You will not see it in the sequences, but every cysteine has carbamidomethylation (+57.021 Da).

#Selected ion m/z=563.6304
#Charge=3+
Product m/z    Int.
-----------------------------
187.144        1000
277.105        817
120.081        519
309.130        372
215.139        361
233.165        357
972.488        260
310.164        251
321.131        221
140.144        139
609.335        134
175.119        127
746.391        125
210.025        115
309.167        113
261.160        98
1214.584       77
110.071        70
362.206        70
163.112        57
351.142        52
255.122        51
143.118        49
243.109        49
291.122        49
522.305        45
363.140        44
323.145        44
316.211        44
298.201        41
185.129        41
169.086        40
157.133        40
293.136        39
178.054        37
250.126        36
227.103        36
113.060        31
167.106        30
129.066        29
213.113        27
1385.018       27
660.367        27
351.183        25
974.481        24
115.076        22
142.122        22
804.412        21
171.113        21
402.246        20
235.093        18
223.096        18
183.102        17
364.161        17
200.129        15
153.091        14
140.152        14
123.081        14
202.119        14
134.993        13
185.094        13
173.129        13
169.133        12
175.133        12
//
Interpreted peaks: H immonium at 110.071, F immonium at 120.081, internal-AG at 129.066, internal-IA-28 at 157.133, y1 at 175.119, internal-IA at 185.129, a2 at 187.144, b2 at 215.139, internal-PE at 227.103, internal-LF-28 at 233.165, internal-AGN at 243.109, internal-LF at 261.160, b3 at 362.206, internal-PEH at 364.161, y4 at 522.305, y5 at 609.335, y6 at 746.391, y8 at 972.488, y11 at 1214.584
Best match: TLFIAGNPEHSSFIR [99%]
Mods: none | Formula: C77H117N21O22 | Precursor error: +0.7 ppm | Share of listed intensity explained: 53% | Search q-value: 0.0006 | Protein's organism: Synechococcus elongatus | Neutral mass: 1687.869 Da | Stretches of unproven order: T1-L2, A5-N7, P8-E9, S12-I14

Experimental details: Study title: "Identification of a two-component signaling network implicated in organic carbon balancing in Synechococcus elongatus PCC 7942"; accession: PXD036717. The material is from Synechococcus elongatus PCC 7942 = FACHB-805. Sample conditions: strain: PCC 7942; material: cells; genotype: sucrose export strain (CscB-SPS); extract: streptavidin-enriched biotinylated proteins; comparison: NblS-APEX2 bait versus parent strain without fusion. Peptides were generated by digestion with trypsin. Instrument = Q Exactive. Multiply charged fragments may be listed at their singly charged m/z, since the data were charge-deconvoluted.